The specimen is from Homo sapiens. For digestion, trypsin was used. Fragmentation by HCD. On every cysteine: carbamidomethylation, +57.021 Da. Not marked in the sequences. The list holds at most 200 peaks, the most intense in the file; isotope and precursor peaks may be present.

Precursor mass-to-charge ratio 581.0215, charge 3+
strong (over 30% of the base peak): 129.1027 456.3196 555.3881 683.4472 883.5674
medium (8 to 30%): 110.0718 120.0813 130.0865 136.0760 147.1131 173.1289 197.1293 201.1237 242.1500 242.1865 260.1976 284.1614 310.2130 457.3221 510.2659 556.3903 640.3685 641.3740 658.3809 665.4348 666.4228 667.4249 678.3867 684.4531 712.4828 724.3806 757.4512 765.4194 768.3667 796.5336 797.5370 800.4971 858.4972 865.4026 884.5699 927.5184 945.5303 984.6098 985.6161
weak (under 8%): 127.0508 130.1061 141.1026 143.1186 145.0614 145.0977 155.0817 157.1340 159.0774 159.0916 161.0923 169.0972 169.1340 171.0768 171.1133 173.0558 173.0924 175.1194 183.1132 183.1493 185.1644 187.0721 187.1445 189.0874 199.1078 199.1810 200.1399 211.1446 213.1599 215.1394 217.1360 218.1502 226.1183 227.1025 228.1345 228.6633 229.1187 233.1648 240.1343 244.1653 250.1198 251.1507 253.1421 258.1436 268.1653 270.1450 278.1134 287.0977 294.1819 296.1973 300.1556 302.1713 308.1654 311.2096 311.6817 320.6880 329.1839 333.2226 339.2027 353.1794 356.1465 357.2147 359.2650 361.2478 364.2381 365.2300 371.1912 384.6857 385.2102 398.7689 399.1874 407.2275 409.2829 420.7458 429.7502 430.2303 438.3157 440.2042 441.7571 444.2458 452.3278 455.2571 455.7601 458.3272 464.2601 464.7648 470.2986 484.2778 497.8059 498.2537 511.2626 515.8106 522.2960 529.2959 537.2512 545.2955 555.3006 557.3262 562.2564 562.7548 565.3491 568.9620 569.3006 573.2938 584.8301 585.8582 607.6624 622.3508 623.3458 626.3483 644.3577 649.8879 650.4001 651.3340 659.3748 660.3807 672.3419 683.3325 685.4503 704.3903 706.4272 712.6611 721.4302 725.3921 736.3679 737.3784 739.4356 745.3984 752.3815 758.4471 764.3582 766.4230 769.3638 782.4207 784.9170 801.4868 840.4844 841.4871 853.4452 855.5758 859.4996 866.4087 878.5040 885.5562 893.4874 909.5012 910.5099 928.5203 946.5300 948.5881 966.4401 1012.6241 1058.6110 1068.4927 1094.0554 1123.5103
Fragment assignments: y1 +K 147.11 | y2 +L 260.20 | y3 +V 359.27 | y4 +P 456.32 | y4++ 228.66 | y5 +V 555.39 | y6 +Q 683.45 | y7 +L 796.53 | y7++ 398.77 | y8 +S 883.57 | y9 +T 984.61 | b2 +LK 242.19 | b3 +D 357.21 | b4 +L 470.30 | b5 +S 557.33 | b6 +T 658.38 | b7 +V 757.45 | b8 +T 858.50 | b8++ 429.75 | b9 +S 945.53 | b10 +L 1058.61 | y1-H2O 129.10 | y1-NH3 130.09 | y6-NH3 666.42 | b3-H2O 339.20 | b6-H2O 640.37 | b6-H2O++ 320.69 | b7-H2O 739.44 | b8-H2O 840.48 | b8-H2O++ 420.75 | b9-H2O 927.52 | b9-H2O++ 464.26 | b11-H2O++ 584.83 | internal-ST-CO 161.09 | internal-VP-CO 169.13 | internal-ST-H2O 171.08 | internal-LS-CO 173.13 | internal-LS-H2O 183.11 | internal-VL-CO 185.16 | internal-ST 189.09 | internal-VP 197.13 | internal-QV-CO 200.14 | internal-LS 201.12 | internal-VL 213.16 | internal-QV 228.13 | internal-DL 229.12 | internal-LQ 242.15 | internal-LST-H2O 284.16 | internal-VPV 296.20 | internal-LST 302.17 | internal-PVL 310.21 | internal-SLQ 329.18 | internal-VPVL 409.28 | internal-TSLQ 430.23 | internal-KDLS 444.25 | y1-H2O isotope 130.11 | y4 isotope 457.32 | y4 2nd isotope 458.33 | b9-H2O++ isotope 464.76 | y5 isotope 556.39 | b6-H2O isotope 641.37 | y6-NH3 isotope 667.42 | y6 isotope 684.45 | y6 2nd isotope 685.45 | y7 isotope 797.54 | b8-H2O isotope 841.49 | b8 isotope 859.50 | y8 isotope 884.57 | b9-H2O isotope 928.52 | b9 isotope 946.53 | y9 isotope 985.62
Top candidate: LKDLSTVTSLQVPVLK [0.99]
Mods: none
Theoretical neutral mass: 1740.0397 Da
Error: +1.7 ppm
Share of listed intensity explained: 60%
Backbone bonds with an ion: 14 of 15
Species: Homo sapiens